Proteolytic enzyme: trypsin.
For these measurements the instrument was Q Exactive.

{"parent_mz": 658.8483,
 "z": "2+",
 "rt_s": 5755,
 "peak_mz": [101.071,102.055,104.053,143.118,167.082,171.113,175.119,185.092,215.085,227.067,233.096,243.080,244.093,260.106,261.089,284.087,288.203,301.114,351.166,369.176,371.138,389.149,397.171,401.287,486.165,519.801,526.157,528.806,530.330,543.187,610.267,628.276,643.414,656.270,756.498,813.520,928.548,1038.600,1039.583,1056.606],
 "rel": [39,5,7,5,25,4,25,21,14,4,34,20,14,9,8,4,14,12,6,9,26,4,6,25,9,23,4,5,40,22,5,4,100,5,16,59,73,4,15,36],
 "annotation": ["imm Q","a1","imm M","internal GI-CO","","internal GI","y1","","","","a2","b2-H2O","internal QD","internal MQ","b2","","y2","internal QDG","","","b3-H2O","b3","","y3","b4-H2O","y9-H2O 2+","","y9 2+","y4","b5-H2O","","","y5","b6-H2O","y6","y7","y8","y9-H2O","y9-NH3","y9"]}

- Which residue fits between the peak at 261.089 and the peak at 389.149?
  The peaks are 128.060 apart, matching glutamine (Q) with residue mass 128.059.

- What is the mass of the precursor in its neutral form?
  With 1.00728 as the proton mass, (m/z − 1.00728) × 2 = 1315.682 Da.

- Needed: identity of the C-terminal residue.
  R = arginine.

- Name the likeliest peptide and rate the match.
    EMQDGILELIR (prob. 0.99)

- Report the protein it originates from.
  Arginine kinase (A0A4D5RY41, Ixodes scapularis), residues 341 to 351.

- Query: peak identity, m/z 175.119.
  m/z 175.119 = y1; the last residue (R), charge 1+.

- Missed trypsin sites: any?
  Zero missed sites.